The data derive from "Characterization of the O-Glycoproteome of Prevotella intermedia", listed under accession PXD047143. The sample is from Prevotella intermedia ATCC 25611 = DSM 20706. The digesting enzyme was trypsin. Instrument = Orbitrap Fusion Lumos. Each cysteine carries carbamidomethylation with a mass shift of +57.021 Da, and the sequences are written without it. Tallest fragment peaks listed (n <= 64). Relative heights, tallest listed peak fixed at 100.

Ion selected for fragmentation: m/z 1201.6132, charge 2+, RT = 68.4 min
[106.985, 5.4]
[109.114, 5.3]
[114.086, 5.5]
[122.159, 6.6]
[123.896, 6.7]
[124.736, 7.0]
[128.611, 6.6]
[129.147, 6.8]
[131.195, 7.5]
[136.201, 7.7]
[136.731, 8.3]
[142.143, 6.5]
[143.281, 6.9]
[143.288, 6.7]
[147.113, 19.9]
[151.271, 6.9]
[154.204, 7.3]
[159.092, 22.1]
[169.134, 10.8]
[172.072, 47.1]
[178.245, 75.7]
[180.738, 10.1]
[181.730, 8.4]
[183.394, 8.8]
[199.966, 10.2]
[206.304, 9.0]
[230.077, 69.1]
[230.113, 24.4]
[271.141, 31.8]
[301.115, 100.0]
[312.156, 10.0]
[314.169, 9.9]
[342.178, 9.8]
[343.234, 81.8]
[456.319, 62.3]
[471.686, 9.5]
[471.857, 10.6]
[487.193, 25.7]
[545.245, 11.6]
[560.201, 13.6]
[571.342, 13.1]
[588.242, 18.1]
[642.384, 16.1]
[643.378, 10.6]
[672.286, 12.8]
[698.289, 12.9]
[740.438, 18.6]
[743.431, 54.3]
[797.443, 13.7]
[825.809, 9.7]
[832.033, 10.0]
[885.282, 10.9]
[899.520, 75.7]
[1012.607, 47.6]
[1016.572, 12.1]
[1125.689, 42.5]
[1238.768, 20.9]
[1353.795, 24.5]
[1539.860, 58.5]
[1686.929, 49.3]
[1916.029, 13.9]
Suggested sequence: NDAWTQFGEDILLGVTADLPVK, near certain
Formula: C109H168N26O35; Error: -2.0 ppm; Explained intensity: 63%; Backbone bonds with an ion: 17 of 21; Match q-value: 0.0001; Observed mass: 2401.212 Da
Ions assigned: 147.11 is y1 | 343.23 is y3 | 456.32 is y4 | 571.34 is y5 | 642.38 is y6 | 743.43 is y7 | 899.52 is y9 | 1012.61 is y10 | 1125.69 is y11 | 1238.77 is y12 | 1353.80 is y13 | 1539.86 is y15 | 1686.93 is y16 | 1916.03 is y18 | 230.08 is b2 | 301.12 is b3 | 487.19 is b4 | 588.24 is b5 | 698.29 is b6-H2O | 230.11 is internal-TQ | 159.09 is immonium W